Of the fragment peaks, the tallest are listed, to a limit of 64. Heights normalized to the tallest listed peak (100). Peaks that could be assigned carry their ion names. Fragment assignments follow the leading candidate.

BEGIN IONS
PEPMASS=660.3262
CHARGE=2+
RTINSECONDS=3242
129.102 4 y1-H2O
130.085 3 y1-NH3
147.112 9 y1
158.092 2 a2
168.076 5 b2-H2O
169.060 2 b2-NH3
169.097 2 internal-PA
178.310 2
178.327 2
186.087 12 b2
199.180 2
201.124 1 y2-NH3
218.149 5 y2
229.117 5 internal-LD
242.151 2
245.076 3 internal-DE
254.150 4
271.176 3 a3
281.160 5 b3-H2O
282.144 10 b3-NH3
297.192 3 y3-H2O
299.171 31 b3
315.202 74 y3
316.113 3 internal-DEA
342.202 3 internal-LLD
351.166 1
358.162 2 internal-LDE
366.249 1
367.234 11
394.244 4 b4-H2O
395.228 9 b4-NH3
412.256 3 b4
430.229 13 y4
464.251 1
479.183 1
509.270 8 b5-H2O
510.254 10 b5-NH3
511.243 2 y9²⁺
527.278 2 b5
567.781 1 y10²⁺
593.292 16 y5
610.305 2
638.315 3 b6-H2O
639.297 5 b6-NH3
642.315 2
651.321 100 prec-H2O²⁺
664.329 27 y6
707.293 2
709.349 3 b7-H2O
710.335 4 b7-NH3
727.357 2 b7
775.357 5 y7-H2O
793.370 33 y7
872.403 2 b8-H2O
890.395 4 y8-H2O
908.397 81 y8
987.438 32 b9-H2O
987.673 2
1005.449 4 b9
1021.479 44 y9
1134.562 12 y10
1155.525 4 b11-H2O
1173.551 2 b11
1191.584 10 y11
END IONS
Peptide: QGLLDEAYDPAK
Conf.: secure
Alternatives: -
Molecular formula: C58H90N14O21; Precursor mass error: -2.0 ppm; Precursor neutral mass: 1318.638 Da; Residues the ladder does not order: none

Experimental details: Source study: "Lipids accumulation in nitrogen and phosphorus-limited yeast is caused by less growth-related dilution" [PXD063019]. Species in the dataset: Yarrowia lipolytica and Rhodotorula toruloides. Sample details: strain: IFO0880; material: cells; method: label-free data-dependent acquisition, Orbitrap Fusion Lumos. The proteins had been digested by trypsin. Fragmented using HCD.